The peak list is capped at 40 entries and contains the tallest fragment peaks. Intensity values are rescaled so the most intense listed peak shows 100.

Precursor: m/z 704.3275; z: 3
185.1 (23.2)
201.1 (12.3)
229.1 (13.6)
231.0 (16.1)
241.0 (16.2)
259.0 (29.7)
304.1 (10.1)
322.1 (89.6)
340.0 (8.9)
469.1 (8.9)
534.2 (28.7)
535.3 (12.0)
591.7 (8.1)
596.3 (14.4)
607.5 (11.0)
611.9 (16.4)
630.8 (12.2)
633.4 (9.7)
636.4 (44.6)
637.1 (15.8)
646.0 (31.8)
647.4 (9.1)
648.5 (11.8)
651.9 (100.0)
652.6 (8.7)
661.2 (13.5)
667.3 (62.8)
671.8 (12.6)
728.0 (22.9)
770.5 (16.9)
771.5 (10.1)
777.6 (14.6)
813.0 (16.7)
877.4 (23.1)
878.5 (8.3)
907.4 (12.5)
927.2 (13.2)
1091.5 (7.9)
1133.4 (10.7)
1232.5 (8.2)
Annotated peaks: 185.1 -> y1, 322.1 -> y2, 534.2 -> y4, 633.4 -> y5, 770.5 -> y6, 907.4 -> y7, 728.0 -> y12^2+, 777.6 -> y13^2+, 813.0 -> y14^2+, 877.4 -> y15^2+, 927.2 -> y16^2+, 259.0 -> b2, 304.1 -> y2-18, 241.0 -> b2-18, 340.0 -> b3-18, 469.1 -> b4-18, 231.0 -> a2, 535.3 -> y4 isotope, 771.5 -> y6 isotope
Likeliest peptide: EEVEAVSGEHHHHVPDHR[+10.0083], almost certain
Elemental formula: C82[13C]6H129N27[15N]4O30
Theoretical neutral mass: 2109.9604 Da
Mass error: +0.1 ppm
Bond coverage: 11 of 17
Protein: Sarcoplasmic reticulum histidine-rich calcium-binding protein (HRC, P23327)
Residues: 327-344
Taxon: Homo sapiens
Residues whose order the peaks leave open: S7-H11, P15-D16

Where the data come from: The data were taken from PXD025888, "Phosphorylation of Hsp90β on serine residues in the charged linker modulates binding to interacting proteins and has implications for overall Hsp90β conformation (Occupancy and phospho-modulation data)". The sample derives from Homo sapiens. Spectra were acquired on Orbitrap Fusion. Low-resolution MS/MS; allow 0.5 m/z on fragment masses.